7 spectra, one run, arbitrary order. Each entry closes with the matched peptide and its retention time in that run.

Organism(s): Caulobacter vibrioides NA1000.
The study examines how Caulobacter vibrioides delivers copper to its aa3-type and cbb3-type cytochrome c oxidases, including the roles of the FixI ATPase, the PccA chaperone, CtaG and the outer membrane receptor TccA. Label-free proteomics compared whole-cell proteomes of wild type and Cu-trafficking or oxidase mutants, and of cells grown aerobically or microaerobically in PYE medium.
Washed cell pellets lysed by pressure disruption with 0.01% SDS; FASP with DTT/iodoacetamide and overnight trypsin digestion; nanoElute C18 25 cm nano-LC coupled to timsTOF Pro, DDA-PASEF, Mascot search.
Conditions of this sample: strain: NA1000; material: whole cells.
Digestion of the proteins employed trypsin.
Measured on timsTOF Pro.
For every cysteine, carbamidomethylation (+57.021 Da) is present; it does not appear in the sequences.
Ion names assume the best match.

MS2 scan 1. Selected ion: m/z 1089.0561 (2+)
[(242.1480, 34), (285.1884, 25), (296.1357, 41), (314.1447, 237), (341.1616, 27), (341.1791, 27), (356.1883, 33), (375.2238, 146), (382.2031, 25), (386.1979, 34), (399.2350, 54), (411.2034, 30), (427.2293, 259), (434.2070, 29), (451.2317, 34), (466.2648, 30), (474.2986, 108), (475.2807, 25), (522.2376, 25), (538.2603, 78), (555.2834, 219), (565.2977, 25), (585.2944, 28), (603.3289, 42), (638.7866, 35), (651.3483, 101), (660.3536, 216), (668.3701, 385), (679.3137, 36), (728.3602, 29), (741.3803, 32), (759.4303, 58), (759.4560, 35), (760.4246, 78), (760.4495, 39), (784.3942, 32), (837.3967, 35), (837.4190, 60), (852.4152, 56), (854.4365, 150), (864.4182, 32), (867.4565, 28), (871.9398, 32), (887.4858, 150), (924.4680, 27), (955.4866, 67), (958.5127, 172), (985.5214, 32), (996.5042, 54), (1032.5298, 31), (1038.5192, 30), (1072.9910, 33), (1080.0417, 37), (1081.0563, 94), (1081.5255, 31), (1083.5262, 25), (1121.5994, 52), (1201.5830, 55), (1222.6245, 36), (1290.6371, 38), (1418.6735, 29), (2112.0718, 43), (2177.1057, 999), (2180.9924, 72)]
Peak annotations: 375.2238 y3, 474.2986 y4, 603.3289 y5, 660.3536 y6, 759.4303 y7, 887.4858 y8, 958.5127 y9, 1121.5994 y10, 1222.6245 y11, 996.5042 y18²⁺, 314.1447 b3, 427.2293 b4, 555.2834 b5, 668.3701 b6, 854.4365 b8, 955.4866 b9, 1290.6371 b12, 1418.6735 b13, 296.1357 b3-H2O, 538.2603 b5-NH3, 651.3483 b6-NH3, 837.4190 b8-NH3, 1038.5192 b10-H2O, 1201.5830 b11-H2O, 399.2350 a4, 1080.0417 precursor-H2O²⁺, 2177.1057 precursor, 242.1480 internal QI
Top hit: NAQIQIDATTYAQVGEVEVK, secure, 99%
RT: 37.5 min

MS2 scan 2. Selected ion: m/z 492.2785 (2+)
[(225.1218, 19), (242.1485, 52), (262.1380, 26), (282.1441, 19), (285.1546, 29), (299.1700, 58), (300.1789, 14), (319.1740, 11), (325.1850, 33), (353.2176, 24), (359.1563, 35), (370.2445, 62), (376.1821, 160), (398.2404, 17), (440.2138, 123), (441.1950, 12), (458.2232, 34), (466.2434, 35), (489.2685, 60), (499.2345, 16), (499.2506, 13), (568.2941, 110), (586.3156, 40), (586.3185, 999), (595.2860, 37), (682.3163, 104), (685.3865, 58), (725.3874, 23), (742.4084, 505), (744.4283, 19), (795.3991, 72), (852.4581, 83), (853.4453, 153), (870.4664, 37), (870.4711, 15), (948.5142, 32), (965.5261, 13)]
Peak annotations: 262.1380 y2, 376.1821 y3, 489.2685 y4, 586.3185 y5, 685.3865 y6, 742.4084 y7, 870.4664 y8, 242.1485 b2, 299.1700 b3, 398.2404 b4, 359.1563 y3-NH3, 725.3874 y7-NH3, 852.4581 y8-H2O, 853.4453 y8-NH3, 225.1218 b2-NH3, 282.1441 b3-NH3, 370.2445 a4, 285.1546 internal QGV, 325.1850 internal PIN, 440.2138 internal PIND
Top hit: LQGVPINDK, secure, 99%
Probable co-eluting peptide: STLSEFGSR [z=2] - 319.1740 y3, 466.2434 y4, 595.2860 y5, 682.3163 y6, 795.3991 y7
RT: 24.6 min

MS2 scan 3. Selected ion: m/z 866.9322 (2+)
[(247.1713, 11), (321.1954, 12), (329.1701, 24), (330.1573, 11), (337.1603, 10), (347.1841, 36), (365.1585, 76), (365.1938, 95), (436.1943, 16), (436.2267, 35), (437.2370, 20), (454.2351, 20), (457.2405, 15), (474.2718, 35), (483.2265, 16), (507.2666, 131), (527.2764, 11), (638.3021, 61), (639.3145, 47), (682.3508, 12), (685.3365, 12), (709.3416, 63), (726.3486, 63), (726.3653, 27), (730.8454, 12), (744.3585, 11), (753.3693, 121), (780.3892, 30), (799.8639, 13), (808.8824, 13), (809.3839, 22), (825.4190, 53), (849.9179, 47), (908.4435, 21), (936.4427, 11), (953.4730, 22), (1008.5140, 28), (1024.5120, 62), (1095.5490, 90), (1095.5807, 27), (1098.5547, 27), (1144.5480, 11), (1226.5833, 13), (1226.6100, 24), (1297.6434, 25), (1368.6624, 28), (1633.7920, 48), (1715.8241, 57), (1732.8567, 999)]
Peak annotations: 474.2718 y4, 726.3486 y6, 825.4190 y7, 953.4730 y8, 1024.5120 y9, 1095.5490 y10, 1226.5833 y11, 1297.6434 y12, 1368.6624 y13, 753.3693 y14²⁺, 1633.7920 y15, 365.1938 b3, 436.2267 b4, 507.2666 b5, 638.3021 b6, 709.3416 b7, 780.3892 b8, 908.4435 b9, 1144.5480 b11, 744.3585 b14²⁺, 457.2405 y4-NH3, 936.4427 y8-NH3, 808.8824 y15-NH3²⁺, 347.1841 b3-H2O, 1732.8567 precursor, 337.1603 internal QHA, 809.3839 y15-NH3²⁺ isotope
Top hit: VQHAAMAAQVHDDIAR, secure, 99%
RT: 21.8 min

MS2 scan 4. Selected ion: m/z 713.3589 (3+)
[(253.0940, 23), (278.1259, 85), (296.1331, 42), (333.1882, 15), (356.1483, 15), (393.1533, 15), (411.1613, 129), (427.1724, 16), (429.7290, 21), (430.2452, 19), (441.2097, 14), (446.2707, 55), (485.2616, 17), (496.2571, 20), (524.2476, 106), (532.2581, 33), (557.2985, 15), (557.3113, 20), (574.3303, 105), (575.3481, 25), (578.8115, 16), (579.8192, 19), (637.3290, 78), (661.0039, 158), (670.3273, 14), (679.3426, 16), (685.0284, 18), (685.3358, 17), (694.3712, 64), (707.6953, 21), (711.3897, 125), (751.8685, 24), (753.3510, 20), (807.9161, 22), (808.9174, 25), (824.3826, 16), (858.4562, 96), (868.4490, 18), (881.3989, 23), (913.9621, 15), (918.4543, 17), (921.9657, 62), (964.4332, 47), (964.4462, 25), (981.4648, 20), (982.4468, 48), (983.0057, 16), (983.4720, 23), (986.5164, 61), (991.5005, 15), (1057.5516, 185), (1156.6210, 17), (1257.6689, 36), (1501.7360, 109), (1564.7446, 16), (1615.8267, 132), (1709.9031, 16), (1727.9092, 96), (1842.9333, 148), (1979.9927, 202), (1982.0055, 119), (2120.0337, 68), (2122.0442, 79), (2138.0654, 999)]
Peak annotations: 333.1882 y3, 446.2707 y4, 574.3303 y5, 711.3897 y6, 858.4562 y7, 429.7290 y7²⁺, 986.5164 y8, 1057.5516 y9, 1156.6210 y10, 578.8115 y10²⁺, 1257.6689 y11, 1501.7360 y13, 807.9161 y14²⁺, 1727.9092 y15, 1842.9333 y16, 921.9657 y16²⁺, 1979.9927 y17, 296.1331 b3, 411.1613 b4, 524.2476 b5, 637.3290 b6, 881.3989 b8, 982.4468 b9, 1564.7446 b14, 557.2985 y5-NH3, 1709.9031 y15-H2O, 278.1259 b3-H2O, 393.1533 b4-H2O, 964.4332 b9-H2O, 532.2581 b10-H2O²⁺, 2138.0654 precursor, 253.0940 internal HD
Top hit: SAHDIIDETVAQFHQITGR, secure, 99%
RT: 43.2 min

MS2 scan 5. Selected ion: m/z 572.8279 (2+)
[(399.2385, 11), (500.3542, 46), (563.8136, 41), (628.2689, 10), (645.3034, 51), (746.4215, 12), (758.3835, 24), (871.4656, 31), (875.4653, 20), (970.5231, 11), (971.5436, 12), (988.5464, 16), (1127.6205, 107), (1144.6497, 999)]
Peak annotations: 500.3542 y4, 746.4215 y6, 875.4653 y7, 988.5464 y8, 399.2385 b3, 645.3034 b5, 758.3835 b6, 871.4656 b7, 970.5231 b8, 628.2689 b5-NH3, 563.8136 precursor-H2O²⁺, 1144.6497 precursor
Top hit: RIEMDLLVR, secure, 99%
RT: 35.6 min

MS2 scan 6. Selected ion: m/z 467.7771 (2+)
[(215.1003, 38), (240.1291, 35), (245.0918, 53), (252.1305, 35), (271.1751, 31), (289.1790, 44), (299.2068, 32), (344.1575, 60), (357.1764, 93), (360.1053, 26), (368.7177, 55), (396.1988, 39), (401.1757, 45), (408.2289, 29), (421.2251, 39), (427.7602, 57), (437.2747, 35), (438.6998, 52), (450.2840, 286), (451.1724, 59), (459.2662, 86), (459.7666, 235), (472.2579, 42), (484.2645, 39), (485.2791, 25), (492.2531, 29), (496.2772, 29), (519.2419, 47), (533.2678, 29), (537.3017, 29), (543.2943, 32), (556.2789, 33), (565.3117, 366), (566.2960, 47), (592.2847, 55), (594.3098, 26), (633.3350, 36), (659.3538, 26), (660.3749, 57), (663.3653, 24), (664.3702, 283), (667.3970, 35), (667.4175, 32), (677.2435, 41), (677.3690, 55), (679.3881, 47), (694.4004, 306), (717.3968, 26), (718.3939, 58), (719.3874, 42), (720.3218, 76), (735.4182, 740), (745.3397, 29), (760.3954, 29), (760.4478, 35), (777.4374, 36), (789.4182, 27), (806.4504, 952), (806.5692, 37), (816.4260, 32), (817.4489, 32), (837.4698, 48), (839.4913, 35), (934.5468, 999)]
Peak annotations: 450.2840 y3, 565.3117 y4, 664.3702 y5, 735.4182 y6, 806.4504 y7, 271.1751 b3, 485.2791 b5, 760.4478 b7, 717.3968 y6-H2O, 718.3939 y6-NH3, 789.4182 y7-NH3, 459.2662 precursor-NH3²⁺, 934.5468 precursor, 357.1764 internal AAVD
Top hit: KAAVDFKR, secure, 99%
RT: 14.7 min

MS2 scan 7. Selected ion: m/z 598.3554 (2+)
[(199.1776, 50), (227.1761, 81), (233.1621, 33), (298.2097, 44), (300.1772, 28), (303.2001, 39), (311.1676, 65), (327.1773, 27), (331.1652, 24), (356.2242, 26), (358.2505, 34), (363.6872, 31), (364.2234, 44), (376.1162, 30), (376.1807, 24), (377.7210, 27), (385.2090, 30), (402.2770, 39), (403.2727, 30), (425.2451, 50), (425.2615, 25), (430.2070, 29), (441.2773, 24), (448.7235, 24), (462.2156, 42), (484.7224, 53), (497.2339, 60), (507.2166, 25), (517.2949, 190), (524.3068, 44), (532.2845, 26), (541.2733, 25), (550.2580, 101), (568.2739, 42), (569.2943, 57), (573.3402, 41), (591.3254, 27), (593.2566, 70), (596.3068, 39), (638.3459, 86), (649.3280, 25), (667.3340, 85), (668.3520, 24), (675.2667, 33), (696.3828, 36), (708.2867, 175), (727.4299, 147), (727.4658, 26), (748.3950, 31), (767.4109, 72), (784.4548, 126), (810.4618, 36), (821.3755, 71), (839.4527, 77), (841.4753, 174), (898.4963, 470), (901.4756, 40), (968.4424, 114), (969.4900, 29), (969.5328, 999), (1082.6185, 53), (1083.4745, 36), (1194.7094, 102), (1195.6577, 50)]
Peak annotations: 303.2001 y3, 402.2770 y4, 517.2949 y5, 727.4299 y7, 364.2234 y7²⁺, 784.4548 y8, 841.4753 y9, 898.4963 y10, 969.5328 y11, 1082.6185 y12, 227.1761 b2, 298.2097 b3, 199.1776 a2, 524.3068 internal PLDVV
Top hit: LLAGGGPLDVVGK, secure, 99%
RT: 37.2 min